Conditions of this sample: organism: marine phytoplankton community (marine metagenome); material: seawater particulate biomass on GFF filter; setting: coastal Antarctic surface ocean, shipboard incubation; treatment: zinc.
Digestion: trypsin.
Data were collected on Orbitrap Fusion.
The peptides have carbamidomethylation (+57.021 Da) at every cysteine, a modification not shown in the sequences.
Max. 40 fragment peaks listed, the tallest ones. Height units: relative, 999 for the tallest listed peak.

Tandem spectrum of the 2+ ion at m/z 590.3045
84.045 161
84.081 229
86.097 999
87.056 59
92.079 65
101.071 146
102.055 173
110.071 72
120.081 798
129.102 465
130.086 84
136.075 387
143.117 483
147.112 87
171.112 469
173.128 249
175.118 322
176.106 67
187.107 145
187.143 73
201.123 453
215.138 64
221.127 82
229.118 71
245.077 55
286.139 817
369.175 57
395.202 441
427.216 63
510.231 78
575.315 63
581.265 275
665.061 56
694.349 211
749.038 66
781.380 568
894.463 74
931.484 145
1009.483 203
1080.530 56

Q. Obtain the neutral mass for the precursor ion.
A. Neutral mass = 2 × (m/z − 1.00728) = 1178.594 Da.

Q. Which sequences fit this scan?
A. VADISLADYGR (secure)

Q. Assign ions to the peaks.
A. 86.097 imm. L/I, 136.075 imm. Y, 143.117 a2+, 171.112 b2+, 173.128 IS-CO internal, 175.118 y1+, 201.123 IS internal, 229.118 DI internal, 286.139 b3+, 395.202 y3+, 510.231 y4+, 581.265 y5+, 694.349 y6+, 781.380 y7+, 894.463 y8+, 1009.483 y9+, 1080.530 y10+

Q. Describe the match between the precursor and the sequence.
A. The calculated value is m/z 590.3039, and the resulting error is +1.1 ppm.

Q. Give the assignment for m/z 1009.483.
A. What appears at m/z 1009.483 is y9+, namely the last 9 residues (DISLADYGR), charge 1+.

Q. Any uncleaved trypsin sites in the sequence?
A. There are none.